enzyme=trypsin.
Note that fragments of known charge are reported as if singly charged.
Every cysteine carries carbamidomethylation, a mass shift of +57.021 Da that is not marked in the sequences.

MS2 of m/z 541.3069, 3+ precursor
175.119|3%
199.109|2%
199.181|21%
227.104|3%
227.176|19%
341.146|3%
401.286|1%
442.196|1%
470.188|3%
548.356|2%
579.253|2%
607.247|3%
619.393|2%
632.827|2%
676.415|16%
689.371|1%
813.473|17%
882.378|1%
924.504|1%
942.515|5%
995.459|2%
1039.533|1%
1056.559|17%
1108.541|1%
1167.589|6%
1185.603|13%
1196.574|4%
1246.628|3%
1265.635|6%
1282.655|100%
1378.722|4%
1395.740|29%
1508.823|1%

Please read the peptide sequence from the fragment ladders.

The precursor at m/z 541.3069 with charge 3+ has a neutral mass of 1620.899 Da.

y series | from C-terminus | start H2O + H+ (19.018):
y1 175.119: +156.101 = R
y3 401.286: +226.167 = maybe L/I + L/I
y4 548.356: +147.070 = F
y5 619.393: +71.037 = A
y6 676.415: +57.022 = G
y7 813.473: +137.058 = H
y8 942.515: +129.042 = E
y9 1056.559: +114.044 = N
y10 1185.603: +129.044 = E
y11 1282.655: +97.052 = P
y12 1395.740: +113.085 = L/I
y13 1508.823: +113.083 = L/I
Intact peptide (MH+) less the final y ion: 113.08 = L/I

Sequence with mass gaps: LLLPENEHGAF<226.167>R. Leu and Ile weigh the same, so both are written L.

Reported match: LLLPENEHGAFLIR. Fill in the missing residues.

Gap 226.167 -> LI (226.168)
Total: 1620.899 Da calculated, 1620.899 Da from the precursor.

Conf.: high
Explained peaks:
mz,ion
175.12,y1
401.29,y3
548.36,y4
619.39,y5
676.42,y6
813.47,y7
942.52,y8
1056.56,y9
1185.60,y10
1282.66,y11
1395.74,y12
1508.82,y13
227.18,b2
924.50,y8-H2O
1039.53,y9-NH3
1167.59,y10-H2O
1265.64,y11-NH3
632.83,y11-H2O++
1378.72,y12-NH3
689.37,y12-H2O++
199.18,a2
199.11,internal PE-CO
227.10,internal PE
341.15,internal PEN
470.19,internal PENE
607.25,internal PENEH